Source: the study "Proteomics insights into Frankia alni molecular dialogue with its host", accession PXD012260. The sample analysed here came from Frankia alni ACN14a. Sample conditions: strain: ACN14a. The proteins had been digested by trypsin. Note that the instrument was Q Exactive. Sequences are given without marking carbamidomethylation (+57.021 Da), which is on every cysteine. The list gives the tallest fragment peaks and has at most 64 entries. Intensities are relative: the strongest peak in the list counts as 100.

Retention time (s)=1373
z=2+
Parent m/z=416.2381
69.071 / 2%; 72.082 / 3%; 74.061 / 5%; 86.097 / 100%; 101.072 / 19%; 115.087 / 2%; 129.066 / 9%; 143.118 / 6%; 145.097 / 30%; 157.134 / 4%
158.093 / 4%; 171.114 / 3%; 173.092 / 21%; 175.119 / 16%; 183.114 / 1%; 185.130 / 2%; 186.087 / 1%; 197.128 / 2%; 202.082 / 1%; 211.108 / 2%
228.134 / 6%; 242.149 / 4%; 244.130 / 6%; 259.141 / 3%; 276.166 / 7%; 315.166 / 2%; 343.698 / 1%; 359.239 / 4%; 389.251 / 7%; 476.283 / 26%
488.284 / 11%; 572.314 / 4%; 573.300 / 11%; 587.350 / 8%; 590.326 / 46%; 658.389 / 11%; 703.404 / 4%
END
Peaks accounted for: 175.119 is y1, 276.166 is y2, 389.251 is y3, 476.283 is y4, 590.326 is y5, 703.404 is y6, 129.066 is b2, 242.149 is b3, 158.093 is y1-NH3, 259.141 is y2-NH3, 572.314 is y5-H2O, 573.300 is y5-NH3, 343.698 is y6-NH3^2+, 101.072 is a2, 157.134 is int. AI-CO, 185.130 is int. AI, 202.082 is int. NS, 228.134 is int. IN, 315.166 is int. INS, 74.061 is immonium T, 86.097 is immonium L/I
Ranking:
#1 GAINSLTR, 99%
Modified residues: none; Calculated mass: 830.4610 Da; Mass error: +0.8 ppm; Intensity explained: 71%; Backbone bonds with an ion: 6 of 7; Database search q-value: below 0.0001; From protein: Oxidoreductase, short-chain dehydrogenase/reductase (FRAAL4026, Q0RIK0); Location: 169-176; Taxon: Frankia alni; Neutral mass: 830.462 Da; Stretches of unproven order: G1-A2